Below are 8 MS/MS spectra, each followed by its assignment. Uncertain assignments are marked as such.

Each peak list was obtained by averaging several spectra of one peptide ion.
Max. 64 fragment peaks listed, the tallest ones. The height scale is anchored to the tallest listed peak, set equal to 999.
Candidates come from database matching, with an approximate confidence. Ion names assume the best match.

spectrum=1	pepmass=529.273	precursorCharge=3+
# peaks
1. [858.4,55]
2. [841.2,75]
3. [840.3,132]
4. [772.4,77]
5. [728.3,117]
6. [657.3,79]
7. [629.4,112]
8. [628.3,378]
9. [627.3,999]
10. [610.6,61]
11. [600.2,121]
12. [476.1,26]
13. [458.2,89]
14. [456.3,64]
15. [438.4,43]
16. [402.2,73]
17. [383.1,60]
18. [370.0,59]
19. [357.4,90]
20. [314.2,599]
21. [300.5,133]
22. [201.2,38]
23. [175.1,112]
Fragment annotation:
m/z 627.3: y6
m/z 314.2: y6²⁺
m/z 628.3: y6 M+1
m/z 300.5: b8²⁺
m/z 840.3: b12-H2O
m/z 600.2: b8 or y14²⁺
m/z 728.3: y7
m/z 175.1: y1
m/z 357.4: b10²⁺
m/z 458.2: b6
m/z 841.2: b12-H2O M+1
m/z 402.2: y3
m/z 370.0: b5-NH3
m/z 858.4: b12
Candidates, best first: {"KGSGGAAAGGGSTPGANLR": "90%"}
Calculated monoisotopic mass: 1584.7968 Da; Bonds covered: 7 of 18

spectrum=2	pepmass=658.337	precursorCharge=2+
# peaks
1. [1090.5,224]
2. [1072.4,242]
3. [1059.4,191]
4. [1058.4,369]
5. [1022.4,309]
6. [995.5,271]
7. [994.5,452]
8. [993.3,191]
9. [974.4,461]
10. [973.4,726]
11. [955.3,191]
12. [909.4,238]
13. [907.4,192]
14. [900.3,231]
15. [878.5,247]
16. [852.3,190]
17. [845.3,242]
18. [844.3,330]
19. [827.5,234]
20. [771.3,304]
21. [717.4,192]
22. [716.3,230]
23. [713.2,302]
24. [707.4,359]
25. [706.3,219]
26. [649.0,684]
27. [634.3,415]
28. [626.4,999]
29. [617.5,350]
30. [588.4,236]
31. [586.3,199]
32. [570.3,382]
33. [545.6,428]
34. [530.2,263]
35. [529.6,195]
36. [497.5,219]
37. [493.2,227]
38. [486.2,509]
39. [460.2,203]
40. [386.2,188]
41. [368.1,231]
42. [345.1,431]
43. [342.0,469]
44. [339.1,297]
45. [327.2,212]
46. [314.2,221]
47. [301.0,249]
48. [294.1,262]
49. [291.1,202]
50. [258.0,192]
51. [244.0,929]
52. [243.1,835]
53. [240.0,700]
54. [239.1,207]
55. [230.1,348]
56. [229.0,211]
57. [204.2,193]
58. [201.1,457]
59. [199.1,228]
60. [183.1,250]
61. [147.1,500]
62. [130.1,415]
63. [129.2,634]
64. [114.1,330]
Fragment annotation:
m/z 240.0: b3-H2O
m/z 649.0: precursor-H2O²⁺
m/z 129.2: y1-H2O
m/z 486.2: y9²⁺
m/z 147.1: y1
m/z 345.1: b4
m/z 634.3: y6
m/z 1058.4: y10
m/z 230.1: a3
m/z 1022.4: b11
m/z 771.3: y7
m/z 294.1: y2
m/z 909.4: b10
m/z 900.3: y8
m/z 327.2: b4-H2O
m/z 586.3: y11²⁺
m/z 258.0: b3
m/z 1059.4: y10 M+1
m/z 852.3: b9
m/z 386.2: y7²⁺
Candidates, best first: {"GSISAEHGLGLM(+15.99)K": "99%"}
Calculated monoisotopic mass: 1314.6602 Da; Bonds covered: 10 of 12

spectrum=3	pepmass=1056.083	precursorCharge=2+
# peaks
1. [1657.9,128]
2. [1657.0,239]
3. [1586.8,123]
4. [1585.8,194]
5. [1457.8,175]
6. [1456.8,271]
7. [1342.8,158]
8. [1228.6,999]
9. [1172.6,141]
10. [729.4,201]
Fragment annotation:
m/z 1228.6: y11
m/z 1456.8: y13
m/z 1657.0: y15
m/z 729.4: y6
m/z 1585.8: y14
m/z 1457.8: y13 M+1
m/z 1657.9: y15 M+1
m/z 1586.8: y14 M+1
Candidates, best first: {"IDIIAEDLGVITEDVVQLR": "90%"}
Calculated monoisotopic mass: 2110.1522 Da; Bonds covered: 5 of 18

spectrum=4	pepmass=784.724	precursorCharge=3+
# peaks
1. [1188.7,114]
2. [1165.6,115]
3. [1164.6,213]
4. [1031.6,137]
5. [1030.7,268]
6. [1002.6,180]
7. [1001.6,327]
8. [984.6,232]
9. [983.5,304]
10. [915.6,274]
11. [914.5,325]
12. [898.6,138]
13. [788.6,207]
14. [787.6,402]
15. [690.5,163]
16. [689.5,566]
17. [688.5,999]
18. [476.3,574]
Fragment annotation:
m/z 688.5: y7
m/z 476.3: y5
m/z 689.5: y7 M+1
m/z 787.6: y8
m/z 1001.6: b9
m/z 914.5: b8
m/z 983.5: b9-H2O
m/z 915.6: y9
m/z 1030.7: y10
m/z 1164.6: b10
m/z 788.6: y8 M+1
m/z 1002.6: b9 M+1
m/z 898.6: y9-NH3
m/z 1031.6: y10 M+1
m/z 1165.6: b10 M+1
m/z 1188.7: y12
Candidates, best first: {"KLEEEN(+0.98)GLSYSADQVLVSNGAK": "90%"}
Calculated monoisotopic mass: 2351.1492 Da; Bonds covered: 8 of 21

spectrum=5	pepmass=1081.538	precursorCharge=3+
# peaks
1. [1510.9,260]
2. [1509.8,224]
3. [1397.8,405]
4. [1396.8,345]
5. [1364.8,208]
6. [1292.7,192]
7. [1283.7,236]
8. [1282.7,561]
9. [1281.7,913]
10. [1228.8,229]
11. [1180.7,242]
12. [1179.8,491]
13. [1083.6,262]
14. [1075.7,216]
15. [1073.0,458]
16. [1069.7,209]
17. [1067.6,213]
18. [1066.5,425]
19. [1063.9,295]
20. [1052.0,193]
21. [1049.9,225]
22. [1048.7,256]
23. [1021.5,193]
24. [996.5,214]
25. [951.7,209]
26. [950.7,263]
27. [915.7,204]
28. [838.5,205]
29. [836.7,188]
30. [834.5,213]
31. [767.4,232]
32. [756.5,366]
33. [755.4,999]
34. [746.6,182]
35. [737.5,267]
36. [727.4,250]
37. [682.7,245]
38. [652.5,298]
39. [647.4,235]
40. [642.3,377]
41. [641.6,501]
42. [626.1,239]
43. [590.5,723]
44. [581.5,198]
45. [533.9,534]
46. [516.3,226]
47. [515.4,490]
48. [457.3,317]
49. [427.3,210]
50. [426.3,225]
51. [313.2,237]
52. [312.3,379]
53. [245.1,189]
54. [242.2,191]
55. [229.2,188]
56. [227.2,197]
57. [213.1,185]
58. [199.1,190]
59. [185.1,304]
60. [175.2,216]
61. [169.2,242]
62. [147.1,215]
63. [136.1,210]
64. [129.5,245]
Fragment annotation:
m/z 755.4: b7
m/z 1281.7: y13
m/z 590.5: b11²⁺
m/z 1282.7: y13 M+1
m/z 533.9: b10²⁺
m/z 641.6: y13²⁺
m/z 1179.8: b11
m/z 515.4: y5
m/z 1066.5: b10
m/z 642.3: b6
m/z 756.5: b7 M+1
m/z 1396.8: y14
m/z 652.5: y6
m/z 737.5: b7-H2O or b14-H2O²⁺
m/z 1083.6: y11
m/z 1510.9: y15 M+1
m/z 727.4: a7
m/z 682.7: b13²⁺
m/z 1180.7: b11 M+1
m/z 767.4: y7
m/z 516.3: y5 M+1
m/z 426.3: b4
m/z 1509.8: y15
m/z 1075.7: precursor-H2O³⁺
m/z 147.1: y1
m/z 996.5: y10
m/z 1067.6: b10 M+1
m/z 834.5: b8-H2O
m/z 1364.8: b26²⁺
m/z 838.5: y8
m/z 1292.7: b12
m/z 746.6: b14²⁺ or y15-H2O²⁺
Candidates, best first: {"GAC(+57.02)HSEIPVDIIAQLQ(+0.98)LDPTSGTADHPAISK": "50%", "GAC(+57.02)HSEIPVDIIAQ(+0.98)LQLDPTSGTADHPAISK": "45%"}

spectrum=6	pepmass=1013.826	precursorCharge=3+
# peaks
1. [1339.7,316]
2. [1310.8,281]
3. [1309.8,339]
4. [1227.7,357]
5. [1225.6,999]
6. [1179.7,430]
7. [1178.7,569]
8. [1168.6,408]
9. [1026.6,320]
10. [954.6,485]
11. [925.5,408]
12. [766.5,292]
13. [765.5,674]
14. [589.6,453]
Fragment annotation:
m/z 1225.6: y11
m/z 765.5: y6
m/z 1178.7: b12
m/z 589.6: b6
m/z 1179.7: b12 M+1
m/z 1168.6: y10
m/z 925.5: y7
m/z 1309.8: b13
m/z 766.5: y6 M+1
m/z 1310.8: b13 M+1
Candidates, best first: {"HGPLAIGINAAYMQTYIGGVSC(+57.02)PYIC(+57.02)GR": "90%"}
Calculated monoisotopic mass: 3038.4565 Da; Bonds covered: 7 of 27

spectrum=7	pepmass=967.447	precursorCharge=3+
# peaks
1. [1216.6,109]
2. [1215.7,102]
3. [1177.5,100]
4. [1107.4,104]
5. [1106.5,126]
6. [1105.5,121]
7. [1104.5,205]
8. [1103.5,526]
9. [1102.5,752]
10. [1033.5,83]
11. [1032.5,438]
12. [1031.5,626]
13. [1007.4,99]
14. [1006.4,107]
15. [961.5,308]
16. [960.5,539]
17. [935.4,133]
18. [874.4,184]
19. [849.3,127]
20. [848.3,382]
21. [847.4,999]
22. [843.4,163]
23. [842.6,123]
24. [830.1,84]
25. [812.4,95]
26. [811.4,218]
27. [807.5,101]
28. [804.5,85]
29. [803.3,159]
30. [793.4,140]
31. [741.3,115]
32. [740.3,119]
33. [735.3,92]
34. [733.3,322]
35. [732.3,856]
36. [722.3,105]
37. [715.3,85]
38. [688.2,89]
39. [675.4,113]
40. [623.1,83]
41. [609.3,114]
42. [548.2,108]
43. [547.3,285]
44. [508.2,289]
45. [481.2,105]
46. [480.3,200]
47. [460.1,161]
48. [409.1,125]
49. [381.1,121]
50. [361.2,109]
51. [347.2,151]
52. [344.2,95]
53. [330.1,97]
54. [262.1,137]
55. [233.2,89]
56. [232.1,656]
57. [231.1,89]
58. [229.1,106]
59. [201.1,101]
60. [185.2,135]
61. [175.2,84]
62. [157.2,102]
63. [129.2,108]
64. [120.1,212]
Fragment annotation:
m/z 847.4: y8
m/z 732.3: y7
m/z 1102.5: y11
m/z 232.1: y2
m/z 1031.5: y10
m/z 960.5: y9
m/z 1103.5: y11 M+1
m/z 1032.5: y10 M+1
m/z 848.3: y8 M+1
m/z 733.3: y7 M+1
m/z 961.5: y9 M+1
m/z 508.2: b5
m/z 547.3: y5
m/z 811.4: b8
m/z 120.1: Imm-F
m/z 480.3: a5
m/z 843.4: b16²⁺
m/z 460.1: y4
m/z 347.2: y3
m/z 793.4: b8-H2O
m/z 262.1: b3
m/z 935.4: b18²⁺
m/z 409.1: b4
m/z 740.3: b7
m/z 609.3: b6
m/z 675.4: y6
m/z 548.2: y5 M+1
m/z 722.3: b7-H2O
m/z 1215.7: y12
m/z 1177.5: b23²⁺
m/z 330.1: y3-NH3
m/z 812.4: b8 M+1
m/z 175.2: y1
Candidates, best first: {"GFGFVTMASQ(+0.98)DELDDAIAALDGQSLDGR": "98%"}
Calculated monoisotopic mass: 2899.3182 Da; Bonds covered: 18 of 27

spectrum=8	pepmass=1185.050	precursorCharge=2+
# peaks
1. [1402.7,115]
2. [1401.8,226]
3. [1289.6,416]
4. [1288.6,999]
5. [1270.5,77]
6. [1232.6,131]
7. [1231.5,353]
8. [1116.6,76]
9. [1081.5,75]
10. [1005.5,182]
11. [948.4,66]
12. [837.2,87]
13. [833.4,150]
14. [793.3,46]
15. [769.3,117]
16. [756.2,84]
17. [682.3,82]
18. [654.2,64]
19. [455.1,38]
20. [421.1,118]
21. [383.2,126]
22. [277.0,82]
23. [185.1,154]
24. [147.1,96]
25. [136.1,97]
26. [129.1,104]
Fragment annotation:
m/z 1288.6: y12
m/z 1289.6: y12 M+1
m/z 1231.5: y11
m/z 1401.8: y13
m/z 1005.5: y9
m/z 185.1: a2
m/z 833.4: y7
m/z 1232.6: y11 M+1
m/z 383.2: b4-H2O
m/z 1402.7: y13 M+1
m/z 129.1: y1-H2O
m/z 147.1: y1
m/z 837.2: b7
m/z 1270.5: y12-H2O
m/z 1116.6: y10-H2O
m/z 1081.5: b9
m/z 948.4: y8
Candidates, best first: {"IVTSM(+15.99)EC(+57.02)MIGPEGDLLETTEK": "70%", "IVTSMEC(+57.02)M(+15.99)IGPEGDLLETTEK": "20%"}

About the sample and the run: The biological source of the sample is Zea mays. Fragmentation was done with HCD. The fragment scans are low resolution (about ±0.5 m/z).